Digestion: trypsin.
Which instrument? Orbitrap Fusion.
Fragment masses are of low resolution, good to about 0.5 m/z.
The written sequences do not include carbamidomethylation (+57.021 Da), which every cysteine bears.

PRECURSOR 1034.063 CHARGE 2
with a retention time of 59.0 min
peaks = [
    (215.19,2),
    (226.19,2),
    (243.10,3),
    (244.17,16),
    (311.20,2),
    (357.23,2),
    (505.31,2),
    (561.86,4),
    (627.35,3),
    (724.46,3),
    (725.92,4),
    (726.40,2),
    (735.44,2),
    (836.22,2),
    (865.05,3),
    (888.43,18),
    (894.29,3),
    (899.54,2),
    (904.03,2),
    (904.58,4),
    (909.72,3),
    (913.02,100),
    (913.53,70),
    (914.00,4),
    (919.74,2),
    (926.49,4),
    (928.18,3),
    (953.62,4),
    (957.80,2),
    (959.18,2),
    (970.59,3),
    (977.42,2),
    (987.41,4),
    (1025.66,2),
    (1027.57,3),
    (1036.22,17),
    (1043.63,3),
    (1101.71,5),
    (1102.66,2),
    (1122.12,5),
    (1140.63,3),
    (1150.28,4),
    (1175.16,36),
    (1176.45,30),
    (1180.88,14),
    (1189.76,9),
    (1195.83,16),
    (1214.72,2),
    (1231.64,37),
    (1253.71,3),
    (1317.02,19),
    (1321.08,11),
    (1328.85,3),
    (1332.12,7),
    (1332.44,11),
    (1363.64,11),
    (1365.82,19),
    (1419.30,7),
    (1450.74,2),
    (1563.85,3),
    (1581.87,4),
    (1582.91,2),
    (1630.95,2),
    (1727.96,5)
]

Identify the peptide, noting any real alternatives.
1. ELPPSSQNIMATILQSIPK [99%]

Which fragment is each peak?
913.02: y17++; 1365.82: b13-NH3; 244.17: y2; 1101.71: y10; 1727.96: y16; 953.62: y9-NH3; 1140.63: a11; 970.59: y9; 1328.85: y12; 243.10: b2; 1102.66: y10 13C; 836.22: b8-NH3; 1214.72: y11; 899.54: y8; 357.23: y3; 215.19: a2; 1630.95: y15